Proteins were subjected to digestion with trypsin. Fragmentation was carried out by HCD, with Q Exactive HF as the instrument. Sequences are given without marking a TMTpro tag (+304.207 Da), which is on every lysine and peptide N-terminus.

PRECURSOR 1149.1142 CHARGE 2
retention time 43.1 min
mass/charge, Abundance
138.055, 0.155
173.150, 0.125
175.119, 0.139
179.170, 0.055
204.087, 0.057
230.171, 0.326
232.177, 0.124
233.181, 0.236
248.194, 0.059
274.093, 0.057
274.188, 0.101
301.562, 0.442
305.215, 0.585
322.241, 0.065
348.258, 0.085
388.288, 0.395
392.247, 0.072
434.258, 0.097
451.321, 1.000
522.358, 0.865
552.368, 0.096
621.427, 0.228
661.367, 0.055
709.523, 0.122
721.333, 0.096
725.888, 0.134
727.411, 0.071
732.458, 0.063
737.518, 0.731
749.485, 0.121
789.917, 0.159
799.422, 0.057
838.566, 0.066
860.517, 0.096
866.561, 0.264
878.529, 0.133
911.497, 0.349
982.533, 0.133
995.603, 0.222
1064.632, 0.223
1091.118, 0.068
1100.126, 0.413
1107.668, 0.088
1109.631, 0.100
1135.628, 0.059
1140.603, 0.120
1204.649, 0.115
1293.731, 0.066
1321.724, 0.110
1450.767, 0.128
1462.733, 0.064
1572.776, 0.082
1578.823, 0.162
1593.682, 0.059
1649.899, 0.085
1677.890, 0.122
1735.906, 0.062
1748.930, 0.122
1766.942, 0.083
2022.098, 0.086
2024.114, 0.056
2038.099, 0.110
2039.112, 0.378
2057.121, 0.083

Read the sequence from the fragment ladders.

Precursor (2+) at m/z 1149.1142: neutral mass 2296.214 Da.

y ions read from the C-terminal end; the starting point is water plus a proton (19.018):
y1 451.321: +432.303 = K(+304.21)
y2 522.358: +71.037 = A
y3 621.427: +99.069 = V
y4 749.485: +128.058 = Q
y5 878.529: +129.044 = E
y ion 1135.628: +257.099 = a gap (could be A + W, or E + Q, in either order)
From: last y ion; to: whole peptide (MH+); difference: 1161.59 = an unread stretch

Series: b; read from: N-terminus; start: a proton (1.007):
b1 737.518: +736.511 = K(+304.21) with the terminal +304.21
b2 866.561: +129.043 = E
b3 995.603: +129.042 = E

b 995.603 plus y 1135.628 differs from the neutral mass plus two protons by 167.00 = S(+79.97)

What the steps support is KEES[Phospho][gap 257.099]EQVAK; they leave the rest open.

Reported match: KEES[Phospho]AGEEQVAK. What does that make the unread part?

Gap 257.099 -> AGE (257.101)
Its calculated mass is 2296.213 Da, and the precursor gives 2296.214.

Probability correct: 99%
Fragment assignments:
  451.321 y1
  522.358 y2
  621.427 y3
  749.485 y4
  878.529 y5
  1135.628 y8
  737.518 b1
  866.561 b2
  995.603 b3
  732.458 y4-17
  860.517 y5-18
  1204.649 y9-98
  1462.733 y11-98
  1064.632 b4-98
  1321.724 b7-98
  661.367 b7-98^2
  1450.767 b8-98
  725.888 b8-98^2
  1578.823 b9-98
  789.917 b9-98^2
  1677.890 b10-98
  1748.930 b11-98
  709.523 a1
  838.566 a2
  1100.126 prec-98^2
  1140.603 prec-17^2
  305.215 tag ion